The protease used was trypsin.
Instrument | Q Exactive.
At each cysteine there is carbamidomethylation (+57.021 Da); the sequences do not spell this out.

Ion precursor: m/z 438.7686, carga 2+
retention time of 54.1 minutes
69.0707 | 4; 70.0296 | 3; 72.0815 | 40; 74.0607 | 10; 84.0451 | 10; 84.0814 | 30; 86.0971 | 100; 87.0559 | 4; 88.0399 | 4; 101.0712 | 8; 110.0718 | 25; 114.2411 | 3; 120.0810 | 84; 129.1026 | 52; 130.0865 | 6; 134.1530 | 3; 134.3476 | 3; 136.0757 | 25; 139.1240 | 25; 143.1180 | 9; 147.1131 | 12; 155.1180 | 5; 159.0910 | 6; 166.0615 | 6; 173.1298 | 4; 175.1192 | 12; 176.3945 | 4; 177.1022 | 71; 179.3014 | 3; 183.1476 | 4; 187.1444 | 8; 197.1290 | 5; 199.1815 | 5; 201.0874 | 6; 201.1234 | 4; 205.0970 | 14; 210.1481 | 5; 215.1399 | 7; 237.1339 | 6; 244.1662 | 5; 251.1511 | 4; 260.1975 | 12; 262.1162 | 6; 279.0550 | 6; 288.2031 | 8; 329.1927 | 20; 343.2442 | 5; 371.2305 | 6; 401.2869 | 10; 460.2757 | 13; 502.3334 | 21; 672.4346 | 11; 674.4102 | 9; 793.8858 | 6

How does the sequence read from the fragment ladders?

For precursor m/z 438.7686 and charge 2+: neutral mass 875.523 Da.

Start at 19.018 (water plus a proton) and follow the y series from the C-terminus:
y1 175.1192: +156.1014 = R
y2 288.2031: +113.0839 = L/I
y3 401.2869: +113.0838 = L/I
y4 502.3334: +101.0465 = T
y6 672.4346: +170.1012 = a gap that may be A + V, or G + L/I (this step gives no order)
From the last y ion to the intact peptide (MH+): 204.10 = a gap that may be F + G (this step gives no order)

In the b series, reading runs from the N-terminus and begins at a proton (1.007):
b2 205.0970: +204.0897 = a gap that may be F + G (this step gives no order)
b3 262.1162: +57.0192 = G

Given the precursor mass, the b ion at 262.1162 and the y ion at 502.3334 break bonds that are 113.09 apart: L/I

Combined: <204.0897>GLTLLR. These steps give only the mass of each gap. L = Leu or Ile.

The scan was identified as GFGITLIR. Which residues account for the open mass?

204.0897 = GF (calculated 204.090)
Calculated mass 875.523 Da; observed 875.523 Da.

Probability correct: 0.98
Peak labels:
74.0607	Imm-T
86.0971	Imm-L/I
120.0810	Imm-F
175.1192	y1
177.1022	a2
187.1444	int. IT-28
197.1290	int. IT-18
205.0970	b2
215.1399	int. IT
262.1162	b3
288.2031	y2
401.2869	y3
502.3334	y4
672.4346	y6